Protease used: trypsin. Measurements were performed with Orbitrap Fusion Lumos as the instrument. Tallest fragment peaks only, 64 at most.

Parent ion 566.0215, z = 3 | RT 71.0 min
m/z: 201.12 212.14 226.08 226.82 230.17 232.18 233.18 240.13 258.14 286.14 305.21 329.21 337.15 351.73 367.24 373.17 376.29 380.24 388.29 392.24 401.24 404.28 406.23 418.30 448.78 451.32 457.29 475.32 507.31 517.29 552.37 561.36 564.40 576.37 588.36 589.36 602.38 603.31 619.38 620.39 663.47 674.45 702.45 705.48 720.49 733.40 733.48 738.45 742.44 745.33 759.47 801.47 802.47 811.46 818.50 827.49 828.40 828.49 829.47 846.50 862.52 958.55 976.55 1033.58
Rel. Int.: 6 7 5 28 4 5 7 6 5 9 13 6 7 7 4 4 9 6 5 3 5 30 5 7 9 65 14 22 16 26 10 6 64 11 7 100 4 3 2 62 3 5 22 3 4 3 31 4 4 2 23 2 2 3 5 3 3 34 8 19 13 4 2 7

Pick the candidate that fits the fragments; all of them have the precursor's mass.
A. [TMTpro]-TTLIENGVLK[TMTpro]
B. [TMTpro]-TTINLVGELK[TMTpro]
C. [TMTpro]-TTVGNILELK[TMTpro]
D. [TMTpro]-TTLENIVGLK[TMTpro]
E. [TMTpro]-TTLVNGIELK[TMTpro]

A ([TMTpro]-TTLIENGVLK[TMTpro]).

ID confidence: 99%
Peak assignments: 305.21 [tag ion], 451.32 [y1], 507.31 [b2], 564.40 [y2], 602.38 [b3-18], 620.39 [b3], 663.47 [y3], 705.48 [a4], 720.49 [y4], 733.48 [b4], 862.52 [b5], 958.55 [b6-18], 976.55 [b6], 1033.58 [b7]